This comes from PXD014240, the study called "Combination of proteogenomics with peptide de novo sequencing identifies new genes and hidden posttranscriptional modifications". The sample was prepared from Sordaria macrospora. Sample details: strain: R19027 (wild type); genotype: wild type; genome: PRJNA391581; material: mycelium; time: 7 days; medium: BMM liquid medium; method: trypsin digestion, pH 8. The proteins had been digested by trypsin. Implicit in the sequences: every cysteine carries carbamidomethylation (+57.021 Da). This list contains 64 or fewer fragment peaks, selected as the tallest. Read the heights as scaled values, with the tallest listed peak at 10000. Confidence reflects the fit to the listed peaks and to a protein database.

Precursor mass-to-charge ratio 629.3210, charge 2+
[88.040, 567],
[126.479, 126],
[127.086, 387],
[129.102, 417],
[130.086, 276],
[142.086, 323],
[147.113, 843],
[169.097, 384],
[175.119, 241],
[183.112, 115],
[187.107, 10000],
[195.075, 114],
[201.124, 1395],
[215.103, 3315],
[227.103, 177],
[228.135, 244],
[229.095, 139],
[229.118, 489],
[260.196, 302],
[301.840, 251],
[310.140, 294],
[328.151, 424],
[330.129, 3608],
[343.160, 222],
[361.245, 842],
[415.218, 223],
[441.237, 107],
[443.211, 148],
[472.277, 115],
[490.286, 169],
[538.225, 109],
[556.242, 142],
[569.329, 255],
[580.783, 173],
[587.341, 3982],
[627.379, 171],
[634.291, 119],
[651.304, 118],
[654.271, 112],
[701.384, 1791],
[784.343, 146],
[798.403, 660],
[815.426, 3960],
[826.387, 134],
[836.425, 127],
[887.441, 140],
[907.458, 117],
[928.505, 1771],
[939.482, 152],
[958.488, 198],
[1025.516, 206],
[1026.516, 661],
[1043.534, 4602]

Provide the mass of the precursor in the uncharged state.
First m/z − 1.00728, then × 2: 1256.627 Da.

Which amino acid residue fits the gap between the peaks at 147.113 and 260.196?
The residue matching the gap of 113.083 is leucine or isoleucine (L/I), residue mass 113.084.

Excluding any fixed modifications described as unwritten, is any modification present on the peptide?
No, none.

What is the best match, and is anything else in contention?
- DVDLNNPETLK | confident, 99%

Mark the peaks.
147.113 = y1 | 260.196 = y2 | 361.245 = y3 | 490.286 = y4 | 587.341 = y5 | 701.384 = y6 | 815.426 = y7 | 928.505 = y8 | 1043.534 = y9 | 215.103 = b2 | 330.129 = b3 | 443.211 = b4 | 129.102 = y1-H2O | 130.086 = y1-NH3 | 472.277 = y4-H2O | 569.329 = y5-H2O | 798.403 = y7-NH3 | 1025.516 = y9-H2O | 1026.516 = y9-NH3 | 654.271 = b6-NH3 | 88.040 = a1 | 187.107 = a2 | 415.218 = a4 | 201.124 = int. DL-CO | 227.103 = int. PE | 228.135 = int. LN | 229.095 = int. NN | 229.118 = int. DL | 310.140 = int. PET-H2O | 328.151 = int. PET | 343.160 = int. DLN | 441.237 = int. PETL

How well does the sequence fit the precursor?
The computed m/z is 629.3197; the error is therefore +2.1 ppm.

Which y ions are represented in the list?
y1, y2, y3, y4, y5, y6, y7, y8 and y9.

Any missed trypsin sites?
Count: 0.

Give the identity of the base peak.
At m/z 187.107 the ion is a2, which denotes the first 2 residues (DV), charge 1+, minus CO.